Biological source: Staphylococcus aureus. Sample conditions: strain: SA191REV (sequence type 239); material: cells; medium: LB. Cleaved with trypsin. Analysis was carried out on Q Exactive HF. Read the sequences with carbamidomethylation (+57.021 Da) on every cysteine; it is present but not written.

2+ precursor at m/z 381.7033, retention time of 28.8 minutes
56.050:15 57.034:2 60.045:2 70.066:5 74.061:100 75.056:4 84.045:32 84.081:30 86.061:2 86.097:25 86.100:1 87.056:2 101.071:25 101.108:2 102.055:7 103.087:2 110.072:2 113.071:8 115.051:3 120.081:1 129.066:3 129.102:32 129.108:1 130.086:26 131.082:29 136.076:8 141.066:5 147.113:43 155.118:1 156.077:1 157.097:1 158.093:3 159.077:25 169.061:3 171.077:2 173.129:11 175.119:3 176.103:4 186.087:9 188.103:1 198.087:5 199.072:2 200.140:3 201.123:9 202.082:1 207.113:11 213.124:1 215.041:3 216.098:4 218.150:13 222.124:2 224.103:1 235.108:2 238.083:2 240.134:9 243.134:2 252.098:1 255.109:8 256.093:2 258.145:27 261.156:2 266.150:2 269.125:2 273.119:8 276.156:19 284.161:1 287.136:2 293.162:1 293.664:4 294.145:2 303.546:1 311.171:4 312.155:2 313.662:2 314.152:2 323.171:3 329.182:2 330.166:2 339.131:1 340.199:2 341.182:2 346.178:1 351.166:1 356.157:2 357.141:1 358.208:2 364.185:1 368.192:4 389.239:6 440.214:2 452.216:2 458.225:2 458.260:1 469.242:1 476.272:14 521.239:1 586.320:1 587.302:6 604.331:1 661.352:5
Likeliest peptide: TGQSIEK
P(correct): 99%
Modified residues: none | Chemical formula: C31H55N9O13 | Calculated mass: 761.3919 Da | Mass error: +0.1 ppm | Bond coverage: 6 of 6 | Source protein: ATP-dependent Clp protease proteolytic subunit (clpP, P63785) | Residues the ladder does not order: none
Labelled peaks: a(1) (74.061), y(1) (147.113), y(1)-H2O (129.102), immonium E-H2O (84.045), immonium K-NH3 (84.081), a(2) (131.082), y(2)-H2O (258.145), y(1)-NH3 (130.086), immonium Q (101.071), immonium L/I (86.097), b(2) (159.077), y(2) (276.156), y(4) (476.272), SI-CO internal (173.129), GQ internal (186.087), SI internal (201.123), GQS internal (273.119), GQS-H2O internal (255.109), immonium E (102.055), y(5)-NH3 (587.302), y(3) (389.239), QS-H2O internal (198.087), y(6) (661.352), b(2)-H2O (141.066), QS internal (216.098), QSI-H2O internal (311.171), y(5)-H2O^2 (293.664), GQ-CO internal (158.093), SIE internal (330.166), IE internal (243.134), immonium K (101.108), b(4)-H2O (356.157), SIE-H2O internal (312.155), b(3)-H2O (269.125), b(3) (287.136), QSIE internal (458.225), QSI internal (329.182), immonium S (60.045), b(5)-H2O (469.242), QS-CO internal (188.103), y(4)-H2O (458.260), b(4)-NH3 (357.141), y(5) (604.331), y(5)-H2O (586.320)